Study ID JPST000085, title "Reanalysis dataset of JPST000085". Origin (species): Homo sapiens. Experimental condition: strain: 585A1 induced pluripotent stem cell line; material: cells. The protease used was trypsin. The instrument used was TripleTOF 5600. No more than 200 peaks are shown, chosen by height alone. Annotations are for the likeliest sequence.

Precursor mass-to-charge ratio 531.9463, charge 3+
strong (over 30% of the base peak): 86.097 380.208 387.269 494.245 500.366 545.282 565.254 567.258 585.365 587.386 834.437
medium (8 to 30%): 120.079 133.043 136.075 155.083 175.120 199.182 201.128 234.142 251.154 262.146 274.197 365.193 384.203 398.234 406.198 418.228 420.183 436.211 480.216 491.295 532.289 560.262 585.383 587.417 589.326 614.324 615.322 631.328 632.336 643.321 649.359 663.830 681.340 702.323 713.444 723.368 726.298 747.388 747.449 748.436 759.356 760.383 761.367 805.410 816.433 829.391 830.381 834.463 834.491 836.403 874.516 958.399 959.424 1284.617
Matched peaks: 175.120 y1 +R | 387.269 y3 +LV | 587.386 y5 +SL | 834.437 y7 +SC(cam) | 251.154 b2 +HL | 545.282 b4 +FF | 760.383 b6 +SQ | 816.433 y7-H2O | 663.830 y11-NH3(2+) | 380.208 b3-H2O | 829.391 b7-H2O | 830.381 b7-NH3 | 86.097 Imm-L/I | 120.079 Imm-F | 133.043 Imm-C(cam)
Candidates, best first: {"HLFFSQSC(cam)SLLVR": "firm, 99%"}
PTMs: carbamidomethylation on C8; Molecular formula: C72H112N20O19S; Calculated monoisotopic mass: 1592.8133 Da; Mass error: +2.3 ppm; Intensity explained: 33%; Organism: Homo sapiens; Neutral mass: 1592.817 Da; Residues whose order the peaks leave open: H1-L2, S5-Q6, S7-C8, S9-L10, L11-V12